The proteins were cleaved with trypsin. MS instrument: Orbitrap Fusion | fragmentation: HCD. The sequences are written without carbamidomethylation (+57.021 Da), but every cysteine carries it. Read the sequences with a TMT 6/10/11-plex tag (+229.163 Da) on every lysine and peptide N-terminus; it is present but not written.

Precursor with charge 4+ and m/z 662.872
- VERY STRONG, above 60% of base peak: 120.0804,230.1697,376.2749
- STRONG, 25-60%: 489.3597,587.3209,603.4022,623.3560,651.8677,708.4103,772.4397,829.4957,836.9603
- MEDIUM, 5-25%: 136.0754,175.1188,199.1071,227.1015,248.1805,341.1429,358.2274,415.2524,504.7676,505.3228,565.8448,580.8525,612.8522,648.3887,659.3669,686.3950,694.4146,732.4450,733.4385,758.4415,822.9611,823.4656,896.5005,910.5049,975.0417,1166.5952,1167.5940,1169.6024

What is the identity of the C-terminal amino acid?
Lysine (K)

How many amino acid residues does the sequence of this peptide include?
Its length is 17 residues.

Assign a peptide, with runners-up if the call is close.
* ELDVSKN[+0.9840]GIQEFPENIK - 98%

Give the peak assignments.
imm. F	120.08
int. PE-CO	199.11
int. PE	227.10
intact tag	230.17
int. PEN	341.14
y1	376.27
y5^2	415.25
y2	489.36
b6^2	565.84
b3	587.32
y3	603.40
b7^2	623.36
b8^2	651.87
b4	686.40
b9^2	708.41
y4	732.45
b10^2	772.44
y5	829.50
b11^2	836.96

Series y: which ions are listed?
y1, y2, y3, y4 and y5.